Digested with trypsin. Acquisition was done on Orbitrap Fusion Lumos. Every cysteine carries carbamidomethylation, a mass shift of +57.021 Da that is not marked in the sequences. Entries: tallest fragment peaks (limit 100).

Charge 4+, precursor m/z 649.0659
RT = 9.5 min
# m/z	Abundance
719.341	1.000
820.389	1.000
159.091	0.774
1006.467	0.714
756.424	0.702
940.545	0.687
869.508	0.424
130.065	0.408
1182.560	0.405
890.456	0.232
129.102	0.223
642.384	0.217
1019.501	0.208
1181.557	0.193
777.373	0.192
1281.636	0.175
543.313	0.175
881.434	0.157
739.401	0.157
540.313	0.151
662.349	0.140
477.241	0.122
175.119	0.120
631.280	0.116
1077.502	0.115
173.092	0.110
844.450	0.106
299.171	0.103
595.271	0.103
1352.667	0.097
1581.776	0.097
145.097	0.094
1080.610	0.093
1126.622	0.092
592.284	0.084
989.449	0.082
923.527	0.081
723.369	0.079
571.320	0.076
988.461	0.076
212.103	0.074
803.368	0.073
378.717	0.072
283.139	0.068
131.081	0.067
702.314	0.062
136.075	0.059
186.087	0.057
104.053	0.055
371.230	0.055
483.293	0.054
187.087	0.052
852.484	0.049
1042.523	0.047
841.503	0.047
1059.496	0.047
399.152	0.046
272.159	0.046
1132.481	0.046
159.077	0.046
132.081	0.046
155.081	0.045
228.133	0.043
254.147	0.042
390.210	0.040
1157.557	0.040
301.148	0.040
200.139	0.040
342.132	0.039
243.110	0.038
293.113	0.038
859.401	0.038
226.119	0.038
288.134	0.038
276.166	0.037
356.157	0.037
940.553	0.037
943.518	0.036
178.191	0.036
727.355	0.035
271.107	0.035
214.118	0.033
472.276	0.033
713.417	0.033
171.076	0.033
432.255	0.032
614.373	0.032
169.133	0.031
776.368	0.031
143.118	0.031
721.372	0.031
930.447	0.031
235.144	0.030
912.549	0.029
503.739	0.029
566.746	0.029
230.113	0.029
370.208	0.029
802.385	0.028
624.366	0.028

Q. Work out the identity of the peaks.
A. 1182.560 y9+, 890.456 y7+, 1019.501 y8+, 777.373 y6+, 1281.636 y10+, 881.434 b9+, 540.313 b6+, 662.349 y5+, 175.119 y1+, 1352.667 y11+, 1581.776 y14+, 131.081 a2+, 136.075 imm. Y, 104.053 imm. M, 483.293 b5+, 159.077 b2+, 727.355 y12++, 432.255 y3+

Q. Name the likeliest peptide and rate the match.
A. SAKPVGPEDMGATAVYELDTEKER
Reliability: 0.99

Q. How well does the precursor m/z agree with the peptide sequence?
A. Calc. m/z 649.0667, error -1.3 ppm.

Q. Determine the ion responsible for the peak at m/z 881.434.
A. The ion b9+ gives the peak at m/z 881.434; it corresponds to the first 9 residues (SAKPVGPED), charge 1+.